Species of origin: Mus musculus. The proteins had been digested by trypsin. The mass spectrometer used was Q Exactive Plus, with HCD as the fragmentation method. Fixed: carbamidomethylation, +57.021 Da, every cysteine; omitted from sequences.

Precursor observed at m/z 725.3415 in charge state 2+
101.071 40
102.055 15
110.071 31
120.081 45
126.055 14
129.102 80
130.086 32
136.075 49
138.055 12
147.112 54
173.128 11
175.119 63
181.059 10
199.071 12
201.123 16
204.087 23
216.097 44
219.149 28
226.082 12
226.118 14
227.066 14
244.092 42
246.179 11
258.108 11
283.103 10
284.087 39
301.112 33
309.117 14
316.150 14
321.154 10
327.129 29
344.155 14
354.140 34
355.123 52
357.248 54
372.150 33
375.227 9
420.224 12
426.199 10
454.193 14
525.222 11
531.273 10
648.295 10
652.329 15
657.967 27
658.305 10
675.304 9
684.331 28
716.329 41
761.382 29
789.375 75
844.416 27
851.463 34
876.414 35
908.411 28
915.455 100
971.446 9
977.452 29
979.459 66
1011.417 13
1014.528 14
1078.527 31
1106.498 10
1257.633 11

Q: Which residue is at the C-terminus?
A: Lysine, i.e. K.

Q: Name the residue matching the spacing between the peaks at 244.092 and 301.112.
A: A gap of 57.020 fits glycine (G), residue mass 57.021.

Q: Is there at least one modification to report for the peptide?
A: Yes, it carries oxidation on M7 and oxidation on M9.

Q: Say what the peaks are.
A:
147.112	y1 +K
357.248	y3 +PL
761.382	y6 +EM[Oxidation]Q
908.411	y7 +M[Oxidation]
979.459	y8 +A
1078.527	y9 +V
244.092	b2 +QD
301.112	b3 +G
372.150	b4 +A
129.102	y1-H2O
130.086	y1-NH3
844.416	y7-CH4SO
915.455	y8-CH4SO
1014.528	y9-CH4SO
226.082	b2-H2O
227.066	b2-NH3
283.103	b3-H2O
284.087	b3-NH3
354.140	b4-H2O
355.123	b4-NH3
454.193	b5-NH3
525.222	b6-NH3
101.071	a1
216.097	a2
344.155	a4
716.329	p-H2O 2+
226.118	internal QP
102.055	Imm-E

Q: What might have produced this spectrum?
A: {"QDGAVAM[Oxidation]EM[Oxidation]QPLK": "99%"}